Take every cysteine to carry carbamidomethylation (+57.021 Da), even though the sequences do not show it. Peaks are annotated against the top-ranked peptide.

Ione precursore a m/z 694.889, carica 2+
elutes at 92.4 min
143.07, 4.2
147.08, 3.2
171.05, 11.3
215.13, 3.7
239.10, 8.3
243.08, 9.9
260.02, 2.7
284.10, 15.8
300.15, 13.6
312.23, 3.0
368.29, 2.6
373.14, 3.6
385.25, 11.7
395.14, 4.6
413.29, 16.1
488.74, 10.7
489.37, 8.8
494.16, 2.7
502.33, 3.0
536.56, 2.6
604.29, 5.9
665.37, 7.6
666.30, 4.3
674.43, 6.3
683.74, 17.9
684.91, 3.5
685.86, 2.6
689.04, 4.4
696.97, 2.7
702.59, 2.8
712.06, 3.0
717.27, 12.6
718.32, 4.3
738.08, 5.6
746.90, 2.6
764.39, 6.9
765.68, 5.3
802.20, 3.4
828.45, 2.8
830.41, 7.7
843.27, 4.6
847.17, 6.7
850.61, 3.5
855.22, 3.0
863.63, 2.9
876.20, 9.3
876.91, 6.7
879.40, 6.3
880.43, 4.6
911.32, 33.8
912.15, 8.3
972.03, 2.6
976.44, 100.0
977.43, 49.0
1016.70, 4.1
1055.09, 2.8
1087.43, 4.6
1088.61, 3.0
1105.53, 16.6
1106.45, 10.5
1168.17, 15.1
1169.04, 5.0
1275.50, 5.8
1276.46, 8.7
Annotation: 147.08 [y1 +K], 260.02 [y2 +L], 373.14 [y3 +L], 502.33 [y4 +E], 665.37 [y5 +Y], 764.39 [y6 +V], 879.40 [y7 +D], 976.44 [y8 +P], 488.74 [y8^2], 1105.53 [y9 +E], 171.05 [b2 +LG], 284.10 [b3 +L], 413.29 [b4 +E], 243.08 [y2-NH3], 1087.43 [y9-H2O], 395.14 [b4-H2O], 143.07 [a2], 385.25 [a4], 666.30 [y5 M+1], 977.43 [y8 M+1], 1088.61 [y9-H2O M+1], 1106.45 [y9 M+1]
Ranked matches: {"LGLEPDVYELLK": "99%"}
Modifications: none; Calculated mass: 1387.7599 Da; Protein's organism: Filifactor alocis; Observed mass: 1387.763 Da; Residues the ladder does not order: L1-G2

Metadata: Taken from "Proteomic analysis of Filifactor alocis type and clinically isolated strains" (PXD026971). Species of origin: Filifactor alocis. Experimental condition: material: cells; medium: fastidious anaerobe agar; time: 3 days; extract: tryptic digest (PreOmics iST). enzyme=trypsin. Instrument = Orbitrap Fusion; fragmentation = HCD. Fragment m/z values are accurate only to about 0.5.